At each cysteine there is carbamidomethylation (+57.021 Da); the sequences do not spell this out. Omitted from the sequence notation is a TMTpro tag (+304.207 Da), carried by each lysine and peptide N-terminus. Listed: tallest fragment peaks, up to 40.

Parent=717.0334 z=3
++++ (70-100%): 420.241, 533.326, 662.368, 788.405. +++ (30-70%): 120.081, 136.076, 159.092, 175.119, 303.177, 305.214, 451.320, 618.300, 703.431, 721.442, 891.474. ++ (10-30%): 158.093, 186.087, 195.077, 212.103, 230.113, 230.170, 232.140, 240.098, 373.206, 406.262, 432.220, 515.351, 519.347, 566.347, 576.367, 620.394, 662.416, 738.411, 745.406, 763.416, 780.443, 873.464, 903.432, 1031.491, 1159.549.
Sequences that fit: {"DIETQVQQDGLWEAGR": "99%"}
Modifications: only the fixed ones; Theoretical neutral mass: 2148.0772 Da; Matched intensity: 62%; Backbone bonds with an ion: 14 of 15; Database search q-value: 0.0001; Protein's organism: Rattus norvegicus; Measured neutral mass: 2148.078 Da
Fragment assignments:
ion	m/z
y1	175.119
y2	232.140
y3	303.177
y4	432.220
y5	618.300
y7	788.405
y8	903.432
y9	1031.491
y10	1159.549
b1	420.241
b2	533.326
b3	662.368
b4	763.416
b5	891.474
y1-NH3	158.093
b4-H2O	745.406
b5-H2O	873.464
int(TQ-H2O)	212.103
int(TQ)	230.113
W immonium	159.092
whole tag	305.214

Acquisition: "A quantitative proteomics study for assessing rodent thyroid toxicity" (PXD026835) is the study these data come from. Source species: Rattus norvegicus. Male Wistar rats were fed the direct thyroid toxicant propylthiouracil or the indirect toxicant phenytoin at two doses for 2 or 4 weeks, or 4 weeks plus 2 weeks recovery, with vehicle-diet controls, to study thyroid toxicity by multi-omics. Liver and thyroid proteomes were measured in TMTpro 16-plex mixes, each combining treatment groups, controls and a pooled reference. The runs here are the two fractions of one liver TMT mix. Sample details: strain: Wistar (RjHan:WI), male; material: liver; fraction: 2. Protease: trypsin. Spectra from Q Exactive HF, fragmentation method HCD.